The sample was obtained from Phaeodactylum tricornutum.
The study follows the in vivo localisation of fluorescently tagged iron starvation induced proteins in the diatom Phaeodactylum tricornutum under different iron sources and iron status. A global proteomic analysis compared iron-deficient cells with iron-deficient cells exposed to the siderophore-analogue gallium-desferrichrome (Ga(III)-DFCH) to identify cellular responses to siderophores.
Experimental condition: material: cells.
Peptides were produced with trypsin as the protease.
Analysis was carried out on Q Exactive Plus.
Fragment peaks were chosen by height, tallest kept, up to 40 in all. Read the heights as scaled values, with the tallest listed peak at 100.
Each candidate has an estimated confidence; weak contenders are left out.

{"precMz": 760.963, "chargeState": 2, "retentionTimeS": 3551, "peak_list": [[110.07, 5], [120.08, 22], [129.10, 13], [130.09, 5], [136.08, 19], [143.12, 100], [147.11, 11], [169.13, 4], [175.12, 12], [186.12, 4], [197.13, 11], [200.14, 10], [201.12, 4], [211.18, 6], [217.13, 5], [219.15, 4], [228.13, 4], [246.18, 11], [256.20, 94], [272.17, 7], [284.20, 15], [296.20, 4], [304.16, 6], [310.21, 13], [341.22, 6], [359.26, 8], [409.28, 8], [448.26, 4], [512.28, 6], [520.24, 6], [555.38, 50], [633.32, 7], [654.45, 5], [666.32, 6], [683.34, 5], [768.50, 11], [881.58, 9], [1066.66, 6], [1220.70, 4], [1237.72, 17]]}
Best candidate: [Carbamidomethyl]-LLGNGQINVPVIVK
Probability: 0.70
Could also be: none found
Neutral mass: 1519.911 Da
Ions assigned: 143.12 is a1; 256.20 is a2; 555.38 is y5; 1237.72 is y12; 284.20 is b2; 129.10 is y1-H2O; 310.21 is int PVI; 768.50 is y7; 147.11 is y1; 197.13 is int VP; 246.18 is y2; 200.14 is int IN-CO; 881.58 is y8; 359.26 is y3; 409.28 is int VPVI; 512.28 is b5; 341.22 is b3; 1066.66 is y10; 130.09 is y1-NH3; 654.45 is y6; 169.13 is int VP-CO; 228.13 is int IN; 1220.70 is y12-NH3; 296.20 is int VPV